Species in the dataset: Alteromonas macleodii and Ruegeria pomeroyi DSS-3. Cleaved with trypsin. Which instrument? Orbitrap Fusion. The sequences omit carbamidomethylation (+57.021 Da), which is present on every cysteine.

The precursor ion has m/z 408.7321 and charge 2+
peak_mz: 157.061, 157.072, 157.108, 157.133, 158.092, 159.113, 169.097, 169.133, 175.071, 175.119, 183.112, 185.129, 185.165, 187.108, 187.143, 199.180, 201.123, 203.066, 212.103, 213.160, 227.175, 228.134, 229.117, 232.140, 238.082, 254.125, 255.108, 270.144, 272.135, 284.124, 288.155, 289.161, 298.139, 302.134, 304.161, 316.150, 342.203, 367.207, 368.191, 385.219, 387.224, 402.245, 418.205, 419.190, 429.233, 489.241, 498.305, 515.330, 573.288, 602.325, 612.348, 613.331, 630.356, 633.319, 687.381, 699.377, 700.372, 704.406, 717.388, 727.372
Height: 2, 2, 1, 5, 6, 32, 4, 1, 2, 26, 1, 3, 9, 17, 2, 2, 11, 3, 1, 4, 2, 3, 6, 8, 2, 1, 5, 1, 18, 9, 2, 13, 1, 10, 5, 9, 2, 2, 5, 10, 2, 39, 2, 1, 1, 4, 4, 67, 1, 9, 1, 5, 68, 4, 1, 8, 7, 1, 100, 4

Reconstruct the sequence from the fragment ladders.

Precursor at m/z 408.7321 and 2+, hence neutral mass 815.450 Da.

y series read C-terminus first; origin at water plus a proton (19.018):
y1 175.119: +156.101 = R
y2 289.161: +114.042 = N
y3 402.245: +113.084 = L/I
y4 515.330: +113.085 = L/I
y5 630.356: +115.026 = D
y6 717.388: +87.032 = S
How far from the last y ion to MH+? 99.07 = V

Start at 1.007 (a proton) and follow the b series from the N-terminus:
b2 187.108: +186.101 = a gap that may be S + V (this step gives no order)
b3 302.134: +115.026 = D

The peptide comes out as VSDILNR, calculated mass 815.450 Da. The ladders do not distinguish L from I.

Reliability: 99%
Fragment matches: 175.119: y1, 289.161: y2, 402.245: y3, 515.330: y4, 630.356: y5, 717.388: y6, 187.108: b2, 302.134: b3, 157.108: y1-H2O, 158.092: y1-NH3, 272.135: y2-NH3, 385.219: y3-NH3, 498.305: y4-NH3, 612.348: y5-H2O, 613.331: y5-NH3, 699.377: y6-H2O, 169.097: b2-H2O, 284.124: b3-H2O, 159.113: a2, 175.071: int(SD-CO), 199.180: int(IL-CO), 201.123: int(DI-CO), 203.066: int(SD), 227.175: int(IL), 228.134: int(LN), 229.117: int(DI), 298.139: int(SDI-H2O), 316.150: int(SDI), 342.203: int(DIL), 429.233: int(SDIL)